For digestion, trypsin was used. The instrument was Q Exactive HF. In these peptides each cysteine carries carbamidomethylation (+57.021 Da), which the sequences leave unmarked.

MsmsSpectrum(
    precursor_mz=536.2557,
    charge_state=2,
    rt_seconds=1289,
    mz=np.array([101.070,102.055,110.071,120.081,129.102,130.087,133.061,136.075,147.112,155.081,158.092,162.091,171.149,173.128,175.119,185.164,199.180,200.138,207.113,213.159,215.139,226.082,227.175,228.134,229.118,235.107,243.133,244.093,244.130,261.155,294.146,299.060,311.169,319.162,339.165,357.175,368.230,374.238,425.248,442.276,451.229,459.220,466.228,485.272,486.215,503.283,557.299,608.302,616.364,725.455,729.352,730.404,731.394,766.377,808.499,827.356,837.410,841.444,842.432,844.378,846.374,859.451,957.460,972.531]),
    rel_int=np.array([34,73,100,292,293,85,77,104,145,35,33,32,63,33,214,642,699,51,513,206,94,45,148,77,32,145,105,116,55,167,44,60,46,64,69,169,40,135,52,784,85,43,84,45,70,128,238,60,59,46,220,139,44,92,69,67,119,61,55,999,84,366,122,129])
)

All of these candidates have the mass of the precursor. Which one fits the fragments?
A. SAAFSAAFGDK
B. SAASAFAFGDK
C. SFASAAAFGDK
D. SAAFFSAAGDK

Option C: SFASAAAFGDK.

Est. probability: 90%
Fragment assignments:
y1: 147.112
y3: 319.162
y4: 466.228
y6: 608.302
y8: 766.377
y9: 837.410
b2: 235.107
y1-H2O: 129.102
y1-NH3: 130.087
y2-H2O: 244.130
a2: 207.113
Imm-F: 120.081
Likely co-fragmented peptide: VLENIELNK (2+), giving b2 213.159, y2 261.155, y3 374.238, y4 503.283, y5 616.364, y6 730.404, y7 859.451, y8 972.531